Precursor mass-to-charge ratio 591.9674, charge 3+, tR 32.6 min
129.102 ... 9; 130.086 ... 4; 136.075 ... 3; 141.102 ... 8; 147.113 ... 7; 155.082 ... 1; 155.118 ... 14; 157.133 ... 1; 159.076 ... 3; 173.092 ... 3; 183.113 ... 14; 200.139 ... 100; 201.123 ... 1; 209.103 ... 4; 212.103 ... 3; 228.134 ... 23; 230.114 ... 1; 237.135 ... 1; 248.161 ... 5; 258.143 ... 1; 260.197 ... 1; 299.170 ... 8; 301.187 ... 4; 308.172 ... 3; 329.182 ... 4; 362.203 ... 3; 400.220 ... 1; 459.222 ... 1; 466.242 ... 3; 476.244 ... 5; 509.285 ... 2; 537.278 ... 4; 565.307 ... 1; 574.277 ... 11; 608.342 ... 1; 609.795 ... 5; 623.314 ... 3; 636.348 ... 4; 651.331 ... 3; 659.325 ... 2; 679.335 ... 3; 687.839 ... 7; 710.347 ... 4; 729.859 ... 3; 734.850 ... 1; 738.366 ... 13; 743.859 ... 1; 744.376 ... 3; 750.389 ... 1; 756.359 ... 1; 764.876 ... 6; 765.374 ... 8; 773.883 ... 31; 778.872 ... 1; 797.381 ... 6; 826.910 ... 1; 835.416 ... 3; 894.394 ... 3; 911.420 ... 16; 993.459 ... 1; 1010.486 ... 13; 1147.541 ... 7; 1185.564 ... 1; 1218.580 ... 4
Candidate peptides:
1. NIATGVAHVNSSFNNTK - high, 99%
Mods: none
Formula: C75H120N24O26
Calculated mass: 1772.8806 Da
Precursor mass error: -0.1 ppm
Share of listed intensity explained: 79%
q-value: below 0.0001
Measured neutral mass: 1772.880 Da
Fragment ions: y1-H2O 129.102 | y1-NH3 130.086 | y1 147.113 | TG internal 159.076 | y3-NH3^2+ 173.092 | a2 200.139 | AH internal 209.103 | b2 228.134 | y4-NH3^2+ 230.114 | HV internal 237.135 | y2 248.161 | TGV internal 258.143 | b3 299.170 | VAH internal 308.172 | ATGV internal 329.182 | y3 362.203 | b4 400.220 | y4-NH3 459.222 | y4 476.244 | y10^2+ 574.277 | y11^2+ 609.795 | y5 623.314 | y12^2+ 659.325 | y13-NH3^2+ 679.335 | y13^2+ 687.839 | y6 710.347 | y14-NH3^2+ 729.859 | y14^2+ 738.366 | y15-H2O^2+ 764.876 | y15-NH3^2+ 765.374 | y15^2+ 773.883 | y7 797.381 | y8-NH3 894.394 | y8 911.420 | y9-NH3 993.459 | y9 1010.486 | y10 1147.541 | y11 1218.580

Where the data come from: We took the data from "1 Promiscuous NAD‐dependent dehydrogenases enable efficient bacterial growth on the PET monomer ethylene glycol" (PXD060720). Source organism: Paracoccus denitrificans SD1. Proteolytic enzyme: trypsin. Mass spectrometer Orbitrap Exploris 480, fragmentation HCD.